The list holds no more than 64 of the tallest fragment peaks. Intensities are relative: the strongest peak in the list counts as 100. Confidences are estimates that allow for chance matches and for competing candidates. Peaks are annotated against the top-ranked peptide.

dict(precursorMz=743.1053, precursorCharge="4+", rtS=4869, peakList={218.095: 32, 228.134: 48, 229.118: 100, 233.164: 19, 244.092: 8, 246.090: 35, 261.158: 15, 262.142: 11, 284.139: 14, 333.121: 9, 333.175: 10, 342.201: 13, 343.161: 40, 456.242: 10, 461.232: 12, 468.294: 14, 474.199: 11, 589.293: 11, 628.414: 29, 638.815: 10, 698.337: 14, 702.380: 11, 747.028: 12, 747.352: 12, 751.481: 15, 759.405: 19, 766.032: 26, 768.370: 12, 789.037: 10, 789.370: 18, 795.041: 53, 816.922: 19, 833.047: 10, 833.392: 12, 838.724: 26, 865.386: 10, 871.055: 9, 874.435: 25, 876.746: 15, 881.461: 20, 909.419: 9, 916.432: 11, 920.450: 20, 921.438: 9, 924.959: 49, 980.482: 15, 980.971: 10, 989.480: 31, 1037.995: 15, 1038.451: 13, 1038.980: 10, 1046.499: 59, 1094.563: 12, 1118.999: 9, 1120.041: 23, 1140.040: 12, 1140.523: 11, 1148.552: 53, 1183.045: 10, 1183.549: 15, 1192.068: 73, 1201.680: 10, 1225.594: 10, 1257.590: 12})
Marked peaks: 262.142 [y2 +DK]; 333.175 [y3 +A]; 461.232 [y4 +Q]; 589.293 [y5 +Q]; 702.380 [y6 +L]; 920.450 [y8 +SM]; 638.815 [y11++ +RAE]; 759.405 [y13++ +LK]; 816.922 [y14++ +D]; 874.435 [y15++ +D]; 924.959 [y16++ +T]; 989.480 [y17++ +E]; 1046.499 [y18++ +N]; 1120.041 [y19++ +F]; 747.028 [y19+++]; 1148.552 [y20++ +G]; 766.032 [y20+++]; 1192.068 [y21++ +S]; 795.041 [y21+++]; 1257.590 [y22++ +M]; 838.724 [y22+++]; 876.746 [y23+++ +N]; 229.118 [b2 +ID]; 342.201 [b3 +I]; 456.242 [b4 +N]; 980.482 [y17-H2O++]; 980.971 [y17-NH3++]; 1037.995 [y18-NH3++]; 1140.040 [y20-NH3++]; 1183.045 [y21-H2O++]; 1183.549 [y21-NH3++]; 916.432 [b16-H2O++]; 218.095 [internal NM-CO]; 228.134 [internal IN]; 244.092 [internal NE]; 246.090 [internal NM]; 333.121 [internal NMS]; 343.161 [internal DIN]; 474.199 [internal DINM]
Match: IDINMSGFNETDDLKRAESMLQQADK
Reliability: very strong
Share of listed intensity explained: 75% | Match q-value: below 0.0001 | Species: Homo sapiens | Measured neutral mass: 2968.392 Da | Order not shown by the fragments: I1-D2, L14-K15, R16-E18, S19-M20, D25-K26

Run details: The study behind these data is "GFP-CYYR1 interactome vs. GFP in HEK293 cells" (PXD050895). Sample from Homo sapiens. Conditions of this sample: strain: HEK293; material: cell lysate; extract: GFP-Trap affinity pull-down. enzyme=trypsin. The spectra come from Q Exactive HF-X, and fragmentation was by HCD.